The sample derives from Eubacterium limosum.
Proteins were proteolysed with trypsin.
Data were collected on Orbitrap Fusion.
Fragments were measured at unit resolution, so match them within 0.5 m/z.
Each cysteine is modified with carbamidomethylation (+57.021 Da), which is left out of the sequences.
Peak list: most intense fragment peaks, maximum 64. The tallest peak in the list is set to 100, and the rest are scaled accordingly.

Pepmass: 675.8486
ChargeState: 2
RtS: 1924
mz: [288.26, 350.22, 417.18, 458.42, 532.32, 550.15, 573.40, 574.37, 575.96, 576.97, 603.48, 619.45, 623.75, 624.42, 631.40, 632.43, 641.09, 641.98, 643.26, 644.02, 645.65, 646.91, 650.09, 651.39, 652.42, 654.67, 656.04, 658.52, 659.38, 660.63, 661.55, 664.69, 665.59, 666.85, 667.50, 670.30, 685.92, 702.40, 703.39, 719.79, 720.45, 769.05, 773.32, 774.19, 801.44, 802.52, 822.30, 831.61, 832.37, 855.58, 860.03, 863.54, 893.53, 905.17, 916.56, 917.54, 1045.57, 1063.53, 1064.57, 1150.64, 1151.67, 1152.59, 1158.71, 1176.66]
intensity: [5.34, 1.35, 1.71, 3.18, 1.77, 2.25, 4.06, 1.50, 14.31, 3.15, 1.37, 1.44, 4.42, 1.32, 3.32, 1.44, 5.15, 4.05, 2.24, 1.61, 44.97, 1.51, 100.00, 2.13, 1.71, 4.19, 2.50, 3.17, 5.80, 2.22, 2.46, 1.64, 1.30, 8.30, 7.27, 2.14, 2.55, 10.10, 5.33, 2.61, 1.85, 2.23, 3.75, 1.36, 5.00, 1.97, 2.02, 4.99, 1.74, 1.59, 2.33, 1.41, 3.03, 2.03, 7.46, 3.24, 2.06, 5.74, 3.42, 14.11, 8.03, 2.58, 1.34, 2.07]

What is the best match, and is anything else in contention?
1. SISFDVEDGIIR - 99%

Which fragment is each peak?
- 458.42: y4
- 573.40: y5
- 574.37: y5 M+1
- 575.96: y10++
- 631.40: b6-H2O
- 632.43: b6-H2O M+1
- 666.85: parent-H2O++
- 702.40: y6
- 703.39: y6 M+1
- 801.44: y7
- 802.52: y7 M+1
- 893.53: b8
- 916.56: y8
- 917.54: y8 M+1
- 1150.64: y10
- 1151.67: y10 M+1
- 1176.66: b11

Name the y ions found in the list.
y4, y5, y6, y7, y8 and y10.

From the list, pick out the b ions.
b8 and b11.